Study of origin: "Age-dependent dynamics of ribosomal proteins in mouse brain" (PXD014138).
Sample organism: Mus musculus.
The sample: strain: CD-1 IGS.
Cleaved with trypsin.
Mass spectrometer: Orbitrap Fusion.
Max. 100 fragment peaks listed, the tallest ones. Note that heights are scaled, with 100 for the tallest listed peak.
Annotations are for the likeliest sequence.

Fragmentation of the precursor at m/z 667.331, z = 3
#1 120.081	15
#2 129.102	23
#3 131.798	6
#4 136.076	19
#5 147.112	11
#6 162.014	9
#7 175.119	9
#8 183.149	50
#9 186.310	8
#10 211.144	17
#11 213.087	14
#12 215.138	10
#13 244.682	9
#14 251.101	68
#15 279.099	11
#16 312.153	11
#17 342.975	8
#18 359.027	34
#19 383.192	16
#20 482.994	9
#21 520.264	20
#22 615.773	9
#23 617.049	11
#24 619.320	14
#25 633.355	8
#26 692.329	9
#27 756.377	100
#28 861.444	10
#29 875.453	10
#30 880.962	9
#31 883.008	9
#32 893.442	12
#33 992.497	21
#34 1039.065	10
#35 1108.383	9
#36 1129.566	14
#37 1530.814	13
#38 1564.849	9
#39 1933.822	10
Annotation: 147.112 [y1 +K], 520.264 [y5], 633.355 [y6 +L], 893.442 [y8 +T[Formyl]M], 992.497 [y9 +V], 1129.566 [y10 +H], 756.377 [y14++], 861.444 [y16++ +PL], 279.099 [b2 +DY], 129.102 [y1-H2O], 251.101 [a2], 183.149 [internal PL-CO], 211.144 [internal PL], 213.087 [internal PD], 312.153 [internal PDV], 383.192 [internal PDVA], 619.320 [internal PDVAHV], 136.076 [immonium Y]
Rank 1: DYPLPDVAHVT[Formyl]MLSASQK (0.40)
Observed mass: 1998.971 Da